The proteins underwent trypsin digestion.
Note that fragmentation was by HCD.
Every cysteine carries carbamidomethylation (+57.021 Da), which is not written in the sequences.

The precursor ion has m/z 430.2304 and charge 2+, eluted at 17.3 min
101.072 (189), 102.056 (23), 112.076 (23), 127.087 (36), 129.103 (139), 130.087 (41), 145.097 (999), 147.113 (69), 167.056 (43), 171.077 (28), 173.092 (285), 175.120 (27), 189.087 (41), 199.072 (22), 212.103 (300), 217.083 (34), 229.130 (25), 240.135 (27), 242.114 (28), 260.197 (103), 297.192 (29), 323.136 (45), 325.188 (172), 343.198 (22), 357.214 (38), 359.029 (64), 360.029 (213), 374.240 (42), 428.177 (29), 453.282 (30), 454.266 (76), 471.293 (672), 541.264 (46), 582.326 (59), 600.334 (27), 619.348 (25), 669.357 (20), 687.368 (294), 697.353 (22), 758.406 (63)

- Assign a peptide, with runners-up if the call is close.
  TASEPNLK - very high

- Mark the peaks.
  102.056 is immonium E, 129.103 is y1-H2O, 130.087 is y1-NH3, 145.097 is a2, 147.113 is y1, 173.092 is b2, 189.087 is int. SE-CO, 199.072 is int. SE-H2O, 212.103 is int. PN, 217.083 is int. SE, 242.114 is b3-H2O, 260.197 is y2, 325.188 is int. PNL, 357.214 is y3-NH3, 374.240 is y3, 428.177 is int. SEPN, 453.282 is y4-H2O, 454.266 is y4-NH3, 471.293 is y4, 582.326 is y5-H2O, 600.334 is y5, 669.357 is y6-H2O, 687.368 is y6, 758.406 is y7

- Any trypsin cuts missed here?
  No missed cleavages.

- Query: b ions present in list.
  b2.